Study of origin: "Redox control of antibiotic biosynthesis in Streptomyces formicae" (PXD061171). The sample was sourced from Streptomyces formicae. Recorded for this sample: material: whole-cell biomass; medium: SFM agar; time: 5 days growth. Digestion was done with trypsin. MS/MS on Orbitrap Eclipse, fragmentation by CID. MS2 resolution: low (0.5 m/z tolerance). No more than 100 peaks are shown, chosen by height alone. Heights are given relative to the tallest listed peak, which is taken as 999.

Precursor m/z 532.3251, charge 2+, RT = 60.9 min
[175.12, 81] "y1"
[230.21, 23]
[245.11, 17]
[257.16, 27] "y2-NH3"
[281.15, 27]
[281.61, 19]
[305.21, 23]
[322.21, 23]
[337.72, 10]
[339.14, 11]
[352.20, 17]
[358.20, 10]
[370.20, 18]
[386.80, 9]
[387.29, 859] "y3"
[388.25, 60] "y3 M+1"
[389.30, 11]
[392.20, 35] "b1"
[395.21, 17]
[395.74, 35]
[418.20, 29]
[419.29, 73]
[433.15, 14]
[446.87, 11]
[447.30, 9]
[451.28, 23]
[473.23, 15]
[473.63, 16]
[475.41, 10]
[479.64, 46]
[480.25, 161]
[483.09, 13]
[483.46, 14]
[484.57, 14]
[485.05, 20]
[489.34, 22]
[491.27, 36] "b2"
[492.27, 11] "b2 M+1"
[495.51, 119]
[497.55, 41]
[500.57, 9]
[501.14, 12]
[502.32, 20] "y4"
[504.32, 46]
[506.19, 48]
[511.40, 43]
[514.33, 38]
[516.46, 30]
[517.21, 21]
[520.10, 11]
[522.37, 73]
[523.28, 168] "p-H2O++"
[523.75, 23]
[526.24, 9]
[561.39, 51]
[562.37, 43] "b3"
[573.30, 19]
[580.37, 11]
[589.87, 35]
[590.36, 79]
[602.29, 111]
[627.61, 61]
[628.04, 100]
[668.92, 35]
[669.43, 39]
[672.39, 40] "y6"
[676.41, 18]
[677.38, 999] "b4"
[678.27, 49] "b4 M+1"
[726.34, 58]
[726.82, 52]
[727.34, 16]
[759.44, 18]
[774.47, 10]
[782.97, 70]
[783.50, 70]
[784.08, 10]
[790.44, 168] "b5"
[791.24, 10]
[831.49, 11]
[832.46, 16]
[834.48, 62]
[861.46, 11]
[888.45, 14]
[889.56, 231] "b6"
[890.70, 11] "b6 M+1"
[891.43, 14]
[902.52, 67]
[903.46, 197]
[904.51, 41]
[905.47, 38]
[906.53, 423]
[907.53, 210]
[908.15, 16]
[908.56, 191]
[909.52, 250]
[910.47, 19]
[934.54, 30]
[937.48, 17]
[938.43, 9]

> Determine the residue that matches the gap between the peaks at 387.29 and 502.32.
The match is aspartate (D): gap 115.03, residue mass 115.03.

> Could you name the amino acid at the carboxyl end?
Arginine, written R.

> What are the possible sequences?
{"[+304.2071]-SVADLVR": 0.99}

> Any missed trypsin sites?
No missed sites.

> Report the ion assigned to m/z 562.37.
It is b3 at m/z 562.37: the first 3 residues (SVA), charge 1+.

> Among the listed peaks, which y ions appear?
y1, y3, y4 and y6.

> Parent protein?
Putative thioesterase (KY5_6260c, A0A291QI93), residues 250 to 256 (not unique: other genes encoding it, 1).